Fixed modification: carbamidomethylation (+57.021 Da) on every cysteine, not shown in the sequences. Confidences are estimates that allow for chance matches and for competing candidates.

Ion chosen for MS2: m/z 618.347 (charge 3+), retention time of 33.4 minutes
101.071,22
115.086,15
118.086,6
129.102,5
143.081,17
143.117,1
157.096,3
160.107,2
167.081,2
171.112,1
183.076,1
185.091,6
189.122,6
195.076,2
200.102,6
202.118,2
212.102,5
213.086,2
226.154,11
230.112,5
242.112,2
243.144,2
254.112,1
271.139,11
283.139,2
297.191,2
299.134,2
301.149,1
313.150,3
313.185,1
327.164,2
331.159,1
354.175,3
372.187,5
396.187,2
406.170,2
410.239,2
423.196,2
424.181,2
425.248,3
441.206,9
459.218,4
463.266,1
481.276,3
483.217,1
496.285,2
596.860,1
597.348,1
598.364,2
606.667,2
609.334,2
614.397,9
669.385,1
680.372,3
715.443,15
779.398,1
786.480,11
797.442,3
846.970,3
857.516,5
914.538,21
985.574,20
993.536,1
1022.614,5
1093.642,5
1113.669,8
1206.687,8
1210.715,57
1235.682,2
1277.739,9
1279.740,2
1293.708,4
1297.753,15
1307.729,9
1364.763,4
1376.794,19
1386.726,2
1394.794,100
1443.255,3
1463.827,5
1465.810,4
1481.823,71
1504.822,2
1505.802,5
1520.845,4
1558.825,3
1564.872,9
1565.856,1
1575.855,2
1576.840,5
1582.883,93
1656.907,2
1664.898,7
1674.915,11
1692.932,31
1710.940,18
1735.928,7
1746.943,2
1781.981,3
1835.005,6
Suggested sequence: AAQTSPSPKAGAATGRIVAV (prob. 99%)
Modifications: none; Backbone bonds with an ion: 16 of 19; Taxon: Homo sapiens; Residues whose order the peaks leave open: G15-V18
Fragment matches: Q immonium at 101.07; a2 at 115.09; y1 at 118.09; b2 at 143.08; int SP-CO at 157.10; int SP-H2O at 167.08; y2-H2O at 171.11; int SP at 185.09; y2 at 189.12; int AQ at 200.10; int QT-CO at 202.12; int QT-H2O at 212.10; int PK at 226.15; int QT at 230.11; a3 at 243.14; b3-NH3 at 254.11; b3 at 271.14; int AQT-H2O at 283.14; int PKA at 297.19; int AQT at 301.15; int SPK at 313.19; b4-H2O at 354.18; b4 at 372.19; int PSPK at 410.24; int PKAGA at 425.25; b5-H2O at 441.21; b5 at 459.22; int PSPKA at 481.28; int PKAGAA at 496.29; y13-H2O++ at 596.86; y13-NH3++ at 597.35; y6 at 614.40; y7 at 715.44; y8 at 786.48; y18-H2O++ at 846.97; y9 at 857.52; y10 at 914.54; y11 at 985.57; y12 at 1113.67; y13 at 1210.72; y14-H2O at 1279.74; y14 at 1297.75; y15-H2O at 1376.79; y15 at 1394.79; y16-H2O at 1463.83; y17-H2O at 1564.87; y17 at 1582.88; b18 at 1664.90; y18-H2O at 1692.93; y18 at 1710.94; b19 at 1735.93; y19 at 1781.98

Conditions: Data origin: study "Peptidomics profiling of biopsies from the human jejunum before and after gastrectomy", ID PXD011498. This sample is of Homo sapiens origin. Sample details: material: jejunum biopsy tissue; extract: peptides, guanidine HCl homogenate, acetonitrile precipitation, HLB solid phase extraction, reduced and alkylated. No protease was used to prepare these peptides. Note that the instrument was Q Exactive.